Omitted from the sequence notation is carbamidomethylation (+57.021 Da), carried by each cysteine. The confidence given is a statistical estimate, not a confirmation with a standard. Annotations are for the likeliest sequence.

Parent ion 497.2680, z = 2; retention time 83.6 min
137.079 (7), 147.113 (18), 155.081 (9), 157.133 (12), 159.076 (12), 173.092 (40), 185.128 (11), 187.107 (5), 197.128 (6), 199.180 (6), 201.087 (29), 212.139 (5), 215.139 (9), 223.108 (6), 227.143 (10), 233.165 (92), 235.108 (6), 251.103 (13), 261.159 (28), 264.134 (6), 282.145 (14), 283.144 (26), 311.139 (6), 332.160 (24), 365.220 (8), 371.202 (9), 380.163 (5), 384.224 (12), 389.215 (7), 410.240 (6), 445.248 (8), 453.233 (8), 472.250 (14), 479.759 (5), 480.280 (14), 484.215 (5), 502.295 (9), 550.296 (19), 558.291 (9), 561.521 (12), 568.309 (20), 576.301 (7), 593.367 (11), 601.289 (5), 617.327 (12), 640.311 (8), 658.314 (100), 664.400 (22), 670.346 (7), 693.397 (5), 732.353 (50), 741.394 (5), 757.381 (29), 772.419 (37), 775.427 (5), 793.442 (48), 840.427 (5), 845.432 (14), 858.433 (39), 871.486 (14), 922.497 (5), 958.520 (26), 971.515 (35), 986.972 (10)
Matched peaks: y1 +K = 147.113, y4 +SFV = 480.280, y5 +L = 593.367, y6 +A = 664.400, y7 +E = 793.442, y8 +E = 922.497, b2 +AE = 201.087, b6 = 601.289, y7-H2O = 775.427, y8-NH3 2+ = 453.233, a2 = 173.092
Sequence: AEEALSFVK - almost certain
Precursor mass error: +3.6 ppm | Backbone bonds with an ion: 7 of 8 | Protein match: FUN14 domain-containing protein 2 (Fundc2, D3ZAQ0) | Protein positions: 219-227 | Organism: Rattus norvegicus | Residues the ladder does not order: F7-V8
Probably co-isolated: GTKPPSPYAILTVGETSHK (4+, m/z 496.52): b2 = 159.076, y3 = 371.202, b4 = 384.224, y4 = 472.250, b6 = 568.309, y6 = 658.314, y7 = 757.381, y8 = 858.433, y9 = 971.515

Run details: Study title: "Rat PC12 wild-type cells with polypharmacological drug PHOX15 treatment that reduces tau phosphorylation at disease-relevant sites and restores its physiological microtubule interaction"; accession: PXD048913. The sample analysed here came from Rattus norvegicus. The enzyme used for digestion was trypsin. The experiment used Q Exactive as its mass spectrometer.